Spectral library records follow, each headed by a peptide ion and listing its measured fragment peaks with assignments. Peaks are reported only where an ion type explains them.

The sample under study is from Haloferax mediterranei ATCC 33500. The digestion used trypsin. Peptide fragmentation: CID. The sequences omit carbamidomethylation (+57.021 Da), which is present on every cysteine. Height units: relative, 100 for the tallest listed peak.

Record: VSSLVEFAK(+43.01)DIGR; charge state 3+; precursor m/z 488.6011
702.3860  16.1 y6
631.3505  17.1 y5
614.3231  20.0 y5-NH3
460.2509  33.8 y4
387.2263  14.5 b4
359.2282  10.9 a4
345.2239  19.9 y3
316.1816  9.3 y5^2
307.6656  15.3 y5-NH3^2
232.1372  21.4 y2
187.1073  37.9 b2
159.1113  23.9 a2
120.0793  64.1 imm. F
86.0949  19.5 imm. L/I
72.0801  100.0 imm. V
P(correct): 0.90